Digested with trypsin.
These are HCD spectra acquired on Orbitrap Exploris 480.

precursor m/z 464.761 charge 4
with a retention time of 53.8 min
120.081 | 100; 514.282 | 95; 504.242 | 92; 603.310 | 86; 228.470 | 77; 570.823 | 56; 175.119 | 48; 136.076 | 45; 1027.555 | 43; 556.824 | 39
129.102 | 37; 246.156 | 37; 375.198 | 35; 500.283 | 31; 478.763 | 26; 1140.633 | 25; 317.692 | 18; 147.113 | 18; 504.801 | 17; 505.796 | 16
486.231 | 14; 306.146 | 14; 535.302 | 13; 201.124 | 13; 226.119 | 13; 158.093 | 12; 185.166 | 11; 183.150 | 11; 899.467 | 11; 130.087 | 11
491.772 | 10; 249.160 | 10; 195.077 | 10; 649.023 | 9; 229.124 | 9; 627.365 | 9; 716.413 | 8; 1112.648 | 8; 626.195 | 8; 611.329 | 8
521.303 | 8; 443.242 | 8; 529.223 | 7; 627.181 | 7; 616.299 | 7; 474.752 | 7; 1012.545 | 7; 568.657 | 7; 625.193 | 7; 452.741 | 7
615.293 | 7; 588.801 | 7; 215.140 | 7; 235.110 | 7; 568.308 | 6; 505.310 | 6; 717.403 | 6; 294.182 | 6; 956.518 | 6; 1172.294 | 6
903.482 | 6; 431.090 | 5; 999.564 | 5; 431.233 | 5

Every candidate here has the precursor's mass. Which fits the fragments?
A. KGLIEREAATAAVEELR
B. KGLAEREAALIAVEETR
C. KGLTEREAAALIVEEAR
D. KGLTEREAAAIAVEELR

KGLTEREAAALIVEEAR, listed as C. b and y ion matches: 4 for A, 1 for B, 13 for C and 8 for D.

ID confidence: confident
Fragment ions:
| m/z | ion |
|---|---|
| 175.119 | y1 |
| 246.156 | y2 |
| 375.198 | y3 |
| 504.242 | y4 |
| 603.310 | y5 |
| 443.242 | b8++ |
| 956.518 | b9 |
| 478.763 | b9++ |
| 1027.555 | b10 |
| 514.282 | b10++ |
| 1140.633 | b11 |
| 570.823 | b11++ |
| 627.365 | b12++ |
| 158.093 | y1-NH3 |
| 486.231 | y4-H2O |
| 999.564 | a10 |
| 1112.648 | a11 |
| 215.140 | internal LT |
| 500.283 | internal LTER |